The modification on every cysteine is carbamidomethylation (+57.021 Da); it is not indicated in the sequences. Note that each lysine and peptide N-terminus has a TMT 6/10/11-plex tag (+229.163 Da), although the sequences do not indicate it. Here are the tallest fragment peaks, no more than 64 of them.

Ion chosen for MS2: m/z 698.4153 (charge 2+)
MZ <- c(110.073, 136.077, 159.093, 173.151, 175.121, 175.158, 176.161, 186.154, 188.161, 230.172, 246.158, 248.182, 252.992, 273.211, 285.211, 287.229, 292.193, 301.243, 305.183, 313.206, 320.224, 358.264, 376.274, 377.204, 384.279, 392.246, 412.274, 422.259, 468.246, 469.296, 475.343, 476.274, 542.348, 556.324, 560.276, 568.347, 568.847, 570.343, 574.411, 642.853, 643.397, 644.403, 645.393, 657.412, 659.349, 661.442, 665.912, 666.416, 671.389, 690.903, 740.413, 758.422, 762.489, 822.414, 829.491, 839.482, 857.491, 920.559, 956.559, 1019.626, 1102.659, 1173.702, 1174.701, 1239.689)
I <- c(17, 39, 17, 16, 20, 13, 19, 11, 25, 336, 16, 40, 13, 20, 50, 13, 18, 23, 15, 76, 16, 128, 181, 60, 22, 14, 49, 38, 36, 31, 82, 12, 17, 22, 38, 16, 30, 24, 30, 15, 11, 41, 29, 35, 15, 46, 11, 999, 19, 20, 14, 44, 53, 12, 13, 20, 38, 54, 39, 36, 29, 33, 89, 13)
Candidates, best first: {"M[Oxidation]VGTTSVVK": "very high, 99%"}
Modified residues: oxidation on M1 | Elemental formula: C55[13C]8H112N12[15N]2O18S | Calculated monoisotopic mass: 1394.8209 Da | Error: -3.5 ppm | Share of listed intensity explained: 67% | Bonds covered: 7 of 8 | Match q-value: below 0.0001 | Organism: Mus musculus
Peak assignments:
376.274	y(1)
475.343	y(2)
574.411	y(3)
661.442	y(4)
762.489	y(5)
920.559	y(7)
1019.626	y(8)
377.204	b(1)
476.274	b(2)
822.414	b(6)
358.264	y(1)-H2O
412.274	b(2)-CH4SO
469.296	b(3)-CH4SO
570.343	b(4)-CH4SO
671.389	b(5)-CH4SO
758.422	b(6)-CH4SO
857.491	b(7)-CH4SO
956.559	b(8)-CH4SO
666.416	p-CH4SO 2+
230.172	whole tag

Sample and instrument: Organism of origin: Mus musculus. Conditions of this sample: material: CD4+ T cell blasts; extract: streptavidin affinity purification; mixed: p110δ-AviTag vs control pull-down, unstimulated vs TCR-stimulated. Digested with trypsin. Fragmentation by HCD; spectra measured on Q Exactive Plus.